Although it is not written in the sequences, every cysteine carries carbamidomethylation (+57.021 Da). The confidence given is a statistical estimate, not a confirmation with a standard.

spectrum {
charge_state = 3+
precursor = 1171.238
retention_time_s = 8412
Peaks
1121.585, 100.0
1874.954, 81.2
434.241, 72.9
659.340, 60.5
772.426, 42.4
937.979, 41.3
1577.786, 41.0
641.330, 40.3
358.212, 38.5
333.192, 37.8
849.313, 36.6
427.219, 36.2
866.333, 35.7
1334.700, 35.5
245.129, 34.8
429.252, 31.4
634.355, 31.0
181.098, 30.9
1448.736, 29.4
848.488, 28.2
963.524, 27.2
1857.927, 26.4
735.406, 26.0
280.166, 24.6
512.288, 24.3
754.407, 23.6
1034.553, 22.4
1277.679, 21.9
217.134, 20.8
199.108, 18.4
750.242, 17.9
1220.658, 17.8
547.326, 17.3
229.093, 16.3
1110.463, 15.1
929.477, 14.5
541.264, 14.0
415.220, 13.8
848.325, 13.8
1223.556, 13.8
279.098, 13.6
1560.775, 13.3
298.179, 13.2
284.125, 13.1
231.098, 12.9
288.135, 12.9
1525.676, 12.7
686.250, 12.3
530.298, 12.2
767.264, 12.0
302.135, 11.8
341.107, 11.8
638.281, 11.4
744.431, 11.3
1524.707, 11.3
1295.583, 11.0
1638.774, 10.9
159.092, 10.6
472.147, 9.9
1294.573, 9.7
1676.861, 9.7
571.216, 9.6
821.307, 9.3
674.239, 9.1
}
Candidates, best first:
* YDENGGMVPFLATEIPTVENGGVSADLTSITWK: 99%
Modified residues: none
Elemental formula: C156H239N37O53S
Explained intensity: 84%
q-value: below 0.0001
Source protein: Peptide/opine/nickel uptake family ABC transporter, periplasmic substrate-binding protein (SPO2814, Q5LPN4)
Protein positions: 72-104
Order taken from the database: Y1-D2, E3-M7, P9-F10, T13-I15, P16-T17, W32-K33
Ions assigned:
ion	m/z
y2	333.192
y3	434.241
y4	547.326
y5	634.355
y6	735.406
y7	848.488
y8	963.524
y9	1034.553
y10	1121.585
y11	1220.658
y12	1277.679
y13	1334.700
y14	1448.736
y15	1577.786
y16	1676.861
y18	1874.954
y18(2+)	937.979
b2	279.098
b7	767.264
b8	866.333
b10	1110.463
b11	1223.556
b12	1294.573
y4-NH3	530.298
y13-NH3(2+)	659.340
y15-NH3	1560.775
y18-NH3	1857.927
y18-NH3(2+)	929.477
b7-NH3	750.242
b8-H2O	848.325
b8-NH3	849.313
int. PT-H2O	181.098
int. PT	199.108
int. PF-CO	217.134
int. NGG	229.093
int. TE	231.098
int. PF	245.129
int. PTV-H2O	280.166
int. ATE-H2O	284.125
int. TW	288.135
int. PTV	298.179
int. ATE	302.135
int. PFL	358.212
int. LATE	415.220
int. PTVE	427.219
int. PFLA	429.252
int. PTVEN	541.264
imm. W	159.092
b12 isotope	1295.583

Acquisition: The study covers Alteromonas macleodii and Ruegeria pomeroyi DSS-3. The enzyme used for digestion was trypsin. Instrument for these spectra: Orbitrap Fusion.